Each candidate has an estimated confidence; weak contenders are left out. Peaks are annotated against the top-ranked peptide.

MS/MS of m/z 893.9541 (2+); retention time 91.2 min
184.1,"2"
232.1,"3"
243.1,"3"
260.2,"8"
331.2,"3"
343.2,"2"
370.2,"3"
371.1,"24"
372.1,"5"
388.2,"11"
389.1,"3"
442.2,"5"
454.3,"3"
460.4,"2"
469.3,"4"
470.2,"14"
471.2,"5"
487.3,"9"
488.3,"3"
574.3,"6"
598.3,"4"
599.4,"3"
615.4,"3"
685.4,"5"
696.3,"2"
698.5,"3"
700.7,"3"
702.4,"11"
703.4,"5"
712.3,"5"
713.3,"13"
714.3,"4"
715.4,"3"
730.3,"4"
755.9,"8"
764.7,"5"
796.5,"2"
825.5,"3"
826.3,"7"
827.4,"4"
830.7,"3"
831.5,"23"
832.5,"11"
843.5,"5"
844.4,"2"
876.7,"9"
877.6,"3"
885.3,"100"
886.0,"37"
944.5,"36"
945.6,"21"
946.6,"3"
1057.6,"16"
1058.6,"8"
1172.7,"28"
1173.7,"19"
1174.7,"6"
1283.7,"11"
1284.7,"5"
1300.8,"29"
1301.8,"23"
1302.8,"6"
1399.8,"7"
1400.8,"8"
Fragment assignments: y3 331.2; y4 460.4; y5 574.3; y6 702.4; y7 831.5; y8 944.5; y9 1057.6; y10 1172.7; y11 1300.8; y12 1399.8; b3 388.2; b4 487.3; b5 615.4; b6 730.3; b7 843.5; y4-H2O 442.2; y6-NH3 685.4; y11-NH3 1283.7; b2-NH3 243.1; b3-H2O 370.2; b3-NH3 371.1; b4-H2O 469.3; b4-NH3 470.2; b5-NH3 598.3; b6-H2O 712.3; b6-NH3 713.3; b7-H2O 825.5; b7-NH3 826.3; a2 232.1; precursor-H2O++ 885.3; b3-NH3 iso1 372.1; b3 iso1 389.1; b4-NH3 iso1 471.2; b4 iso1 488.3; y6 iso1 703.4; b6-NH3 iso1 714.3; b7-NH3 iso1 827.4; y7 iso1 832.5; b7 iso1 844.4; y8 iso1 945.6; y9 iso1 1058.6; y10 iso1 1173.7; y11-NH3 iso1 1284.7; y11 iso1 1301.8; y12 iso1 1400.8
Likeliest peptide: QMQVQDILEQNEALK - 0.99
Formula: C75H127N21O27S; Error: +0.3 ppm; Backbone bonds with an ion: 10 of 14; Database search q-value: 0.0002; Protein match: Kinectin (KTN1, Q86UP2); Species: Homo sapiens

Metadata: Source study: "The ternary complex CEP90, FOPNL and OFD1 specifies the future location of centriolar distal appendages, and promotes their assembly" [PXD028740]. The analysed material came from Homo sapiens. The sample was digested using trypsin. Fragmentation was carried out by CID, with Orbitrap Fusion as the instrument. Low-resolution MS/MS; allow 0.5 m/z on fragment masses.